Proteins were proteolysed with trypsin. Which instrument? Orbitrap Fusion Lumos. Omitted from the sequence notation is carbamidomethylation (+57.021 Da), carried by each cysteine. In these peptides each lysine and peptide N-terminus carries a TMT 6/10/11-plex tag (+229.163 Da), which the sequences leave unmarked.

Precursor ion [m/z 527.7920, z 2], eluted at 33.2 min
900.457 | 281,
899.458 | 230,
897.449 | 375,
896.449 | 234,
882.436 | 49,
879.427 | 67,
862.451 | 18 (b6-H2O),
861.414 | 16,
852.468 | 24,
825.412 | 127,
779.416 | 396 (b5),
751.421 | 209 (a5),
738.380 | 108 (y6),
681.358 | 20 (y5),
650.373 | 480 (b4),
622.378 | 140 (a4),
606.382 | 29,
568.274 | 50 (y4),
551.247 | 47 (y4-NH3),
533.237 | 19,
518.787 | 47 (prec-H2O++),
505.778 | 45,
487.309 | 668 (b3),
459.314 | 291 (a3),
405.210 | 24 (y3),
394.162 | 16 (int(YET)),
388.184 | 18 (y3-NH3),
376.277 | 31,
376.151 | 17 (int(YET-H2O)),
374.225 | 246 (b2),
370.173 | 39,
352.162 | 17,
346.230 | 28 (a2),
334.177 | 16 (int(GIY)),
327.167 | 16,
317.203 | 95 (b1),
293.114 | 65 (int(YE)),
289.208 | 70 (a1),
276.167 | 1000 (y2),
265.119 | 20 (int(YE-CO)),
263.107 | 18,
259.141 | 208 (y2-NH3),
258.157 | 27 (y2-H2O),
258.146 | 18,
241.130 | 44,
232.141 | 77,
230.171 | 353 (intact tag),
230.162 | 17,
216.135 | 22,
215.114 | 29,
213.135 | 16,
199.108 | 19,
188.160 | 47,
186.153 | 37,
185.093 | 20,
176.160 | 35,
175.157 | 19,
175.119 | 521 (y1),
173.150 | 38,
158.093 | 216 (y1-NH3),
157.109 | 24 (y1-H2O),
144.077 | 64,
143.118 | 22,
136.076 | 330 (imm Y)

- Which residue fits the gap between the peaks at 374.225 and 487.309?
  A residue mass of 113.084, that of leucine or isoleucine (L/I), matches the observed gap of 113.084.

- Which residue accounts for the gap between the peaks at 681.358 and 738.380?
  Observed 57.022, residue mass 57.021, matched to glycine (G).

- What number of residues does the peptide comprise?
  7 residues in total.

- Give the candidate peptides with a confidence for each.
  SGIYETR
Confidence: confident

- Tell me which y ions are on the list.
  y1, y2, y3, y4, y5 and y6.

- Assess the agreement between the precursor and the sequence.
  m/z calculated: 527.7902. Resulting error: +3.5 ppm.

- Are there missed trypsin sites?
  There are none.

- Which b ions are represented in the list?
  b1, b2, b3, b4 and b5.